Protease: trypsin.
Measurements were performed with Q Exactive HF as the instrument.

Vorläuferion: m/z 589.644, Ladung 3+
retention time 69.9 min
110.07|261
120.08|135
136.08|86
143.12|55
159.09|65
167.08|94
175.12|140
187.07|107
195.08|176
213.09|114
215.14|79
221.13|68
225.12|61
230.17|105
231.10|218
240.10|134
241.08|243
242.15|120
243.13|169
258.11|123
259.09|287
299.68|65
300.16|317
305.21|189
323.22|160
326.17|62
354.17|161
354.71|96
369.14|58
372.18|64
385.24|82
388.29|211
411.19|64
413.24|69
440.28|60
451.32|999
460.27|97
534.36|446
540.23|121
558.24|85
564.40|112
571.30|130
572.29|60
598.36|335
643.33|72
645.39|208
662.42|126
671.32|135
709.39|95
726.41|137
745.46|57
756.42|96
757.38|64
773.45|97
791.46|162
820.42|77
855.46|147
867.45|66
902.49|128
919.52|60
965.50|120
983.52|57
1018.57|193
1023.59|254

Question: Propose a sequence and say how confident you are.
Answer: EELEGLIQEQM(ox)K(tmtpro)
ID confidence: almost certain
Close rivals: none

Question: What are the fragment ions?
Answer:
ion	m/z
y1 +K(tmtpro)	451.32
y2 +M(ox)	598.36
y2(2+)	299.68
y3 +Q	726.41
y4 +E	855.46
y5 +Q	983.52
b2 +EE	259.09
b3 +L	372.18
b5 +EG	558.24
b6 +L	671.32
y2-64	534.36
y3-64	662.42
y3-17	709.39
y4-64	791.46
y5-64	919.52
y5-18	965.50
b2-18	241.08
b3-18	354.17
b5-18	540.23
a2	231.10
a6	643.33
int LEG	300.16
int LEGL	413.24
whole tag	305.21

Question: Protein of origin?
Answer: Beta-adducin (Add2, Q05764), residues 65 to 76.

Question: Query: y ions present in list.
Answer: y1, y2, y3, y4 and y5.